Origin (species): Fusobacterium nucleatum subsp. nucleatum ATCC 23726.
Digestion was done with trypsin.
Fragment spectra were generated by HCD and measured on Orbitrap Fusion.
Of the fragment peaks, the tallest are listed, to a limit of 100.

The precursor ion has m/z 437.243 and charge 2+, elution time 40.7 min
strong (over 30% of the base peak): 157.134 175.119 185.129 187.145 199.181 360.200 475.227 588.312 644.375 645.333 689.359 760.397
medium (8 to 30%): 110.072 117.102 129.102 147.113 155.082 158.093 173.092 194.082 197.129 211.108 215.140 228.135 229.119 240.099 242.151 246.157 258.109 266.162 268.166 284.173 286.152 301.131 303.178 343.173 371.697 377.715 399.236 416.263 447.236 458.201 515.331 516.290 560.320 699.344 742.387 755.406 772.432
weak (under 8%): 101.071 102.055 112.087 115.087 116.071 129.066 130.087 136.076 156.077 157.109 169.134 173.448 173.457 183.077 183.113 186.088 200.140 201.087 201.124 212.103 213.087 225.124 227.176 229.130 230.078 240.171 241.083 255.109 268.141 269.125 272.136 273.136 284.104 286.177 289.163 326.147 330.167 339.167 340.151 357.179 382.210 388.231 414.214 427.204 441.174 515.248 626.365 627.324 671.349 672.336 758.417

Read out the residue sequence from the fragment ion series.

The precursor has m/z 437.243 and charge 2+, which gives a neutral mass of 872.471 Da.

y ladder, starting at 19.018 for water plus a proton, read from the C-terminus:
y1 175.119: +156.101 = R
y2 246.157: +71.038 = A
y3 360.200: +114.043 = N
y4 475.227: +115.027 = D
y5 588.312: +113.085 = L/I
y6 689.359: +101.047 = T
y7 760.397: +71.038 = A
Gap from the last y ion to MH+: 113.08 = L/I

The b series goes from the N-terminus, and its starting value is a proton (1.007):
b2 185.129: +184.122 = perhaps A + L/I (order unknown)
b3 286.177: +101.048 = T

The peptide assignment is IATLDNAR, for which the calculated mass is 872.472 Da. The masses do not tell L from I, so that choice is not read from the ladders.

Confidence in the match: high
Fragment matches:
112.09,imm(R-NH3)
155.08,AT-H2O internal
157.11,y1-H2O
157.13,a2
158.09,y1-NH3
173.09,AT internal
175.12,y1
185.13,b2
186.09,NA internal
187.15,TL-CO internal
197.13,TL-H2O internal
201.12,LD-CO internal
215.14,TL internal
229.12,LD internal
229.13,y2-NH3
230.08,DN internal
246.16,y2
268.17,b3-H2O
286.18,b3
330.17,TLD internal
343.17,y3-NH3
360.20,y3
371.70,y7-H2O(2+)
458.20,y4-NH3
475.23,y4
588.31,y5
671.35,y6-H2O
672.34,y6-NH3
689.36,y6
742.39,y7-H2O
760.40,y7